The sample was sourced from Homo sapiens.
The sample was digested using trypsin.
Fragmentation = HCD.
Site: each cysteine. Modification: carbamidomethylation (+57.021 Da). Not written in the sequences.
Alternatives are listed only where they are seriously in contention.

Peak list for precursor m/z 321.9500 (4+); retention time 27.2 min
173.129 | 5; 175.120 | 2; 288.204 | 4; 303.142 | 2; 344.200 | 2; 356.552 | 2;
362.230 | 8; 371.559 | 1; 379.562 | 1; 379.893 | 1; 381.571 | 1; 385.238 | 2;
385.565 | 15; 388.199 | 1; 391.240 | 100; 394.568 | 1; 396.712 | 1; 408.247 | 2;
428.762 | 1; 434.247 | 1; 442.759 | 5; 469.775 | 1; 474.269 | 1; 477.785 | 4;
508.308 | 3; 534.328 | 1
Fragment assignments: 175.120 [y1] | 288.204 [y2] | 474.269 [y4] | 344.200 [y6^2] | 408.247 [y7^2] | 362.230 [y9^3] | 391.240 [y10^3] | 477.785 [y8-17^2] | 534.328 [y9-17^2] | 173.129 [a2]
Interpretation: ISLRKGRGELR, 0.90
Mods: none | Molecular formula: C54H101N21O15 | Monoisotopic mass: 1283.7786 Da | Cleavages seen: 7 of 10 | Neutral mass: 1283.771 Da | Residues the ladder does not order: L3-R4, G6-R7, G8-E9